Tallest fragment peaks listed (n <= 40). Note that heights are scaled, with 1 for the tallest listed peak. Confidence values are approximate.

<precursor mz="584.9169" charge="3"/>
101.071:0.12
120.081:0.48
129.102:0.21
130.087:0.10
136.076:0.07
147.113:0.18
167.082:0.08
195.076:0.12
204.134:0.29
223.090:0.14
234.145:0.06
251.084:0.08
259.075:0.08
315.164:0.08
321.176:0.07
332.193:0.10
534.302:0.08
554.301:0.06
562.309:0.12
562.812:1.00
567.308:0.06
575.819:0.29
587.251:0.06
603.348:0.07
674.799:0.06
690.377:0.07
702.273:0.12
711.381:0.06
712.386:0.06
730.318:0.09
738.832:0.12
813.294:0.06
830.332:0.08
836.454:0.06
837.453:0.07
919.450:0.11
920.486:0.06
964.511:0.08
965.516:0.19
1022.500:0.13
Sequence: EM[Oxidation]QNRTFQDCYSSK
How sure: almost certain
Formula: C71H109N21O27S2
Precursor error: +2.6 ppm
Share of listed intensity explained: 35%
Bonds covered: 8 of 13
Stretches of unproven order: E1-M2, N4-F7, C10-Y11
Peak identities:
101.071:0.12 [immonium Q]
120.081:0.48 [immonium F]
129.102:0.21 [y1-H2O+]
130.087:0.10 [y1-NH3+]
136.076:0.07 [immonium Y]
147.113:0.18 [y1+]
167.082:0.08 [unassigned]
195.076:0.12 [unassigned]
204.134:0.29 [unassigned]
223.090:0.14 [unassigned]
234.145:0.06 [y2+]
251.084:0.08 [unassigned]
259.075:0.08 [b2-H2O+]
315.164:0.08 [unassigned]
321.176:0.07 [y3+]
332.193:0.10 [unassigned]
534.302:0.08 [unassigned]
554.301:0.06 [unassigned]
562.309:0.12 [unassigned]
562.812:1.00 [unassigned]
567.308:0.06 [unassigned]
575.819:0.29 [unassigned]
587.251:0.06 [y5+]
603.348:0.07 [unassigned]
674.799:0.06 [y11++]
690.377:0.07 [unassigned]
702.273:0.12 [y6+]
711.381:0.06 [unassigned]
712.386:0.06 [unassigned]
730.318:0.09 [y12-NH3++]
738.832:0.12 [y12++]
813.294:0.06 [unassigned]
830.332:0.08 [y7+]
836.454:0.06 [unassigned]
837.453:0.07 [unassigned]
919.450:0.11 [unassigned]
920.486:0.06 [unassigned]
964.511:0.08 [unassigned]
965.516:0.19 [unassigned]
1022.500:0.13 [unassigned]
Probable co-eluting peptide: FCDNSSAIQGK (2+), giving y2+ 204.134, b2+ 251.084, y3+ 332.193, y6+ 603.348, y7+ 690.377, y9+ 919.450

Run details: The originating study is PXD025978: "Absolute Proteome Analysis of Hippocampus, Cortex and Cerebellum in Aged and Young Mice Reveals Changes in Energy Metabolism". Organism: Mus musculus. Recorded for this sample: strain: C57BL/10J; extract: SDS lysate, MED FASP LysC and trypsin digest. Proteolysis: trypsin. The mass spectrometer used was Q Exactive HF, with HCD as the fragmentation method.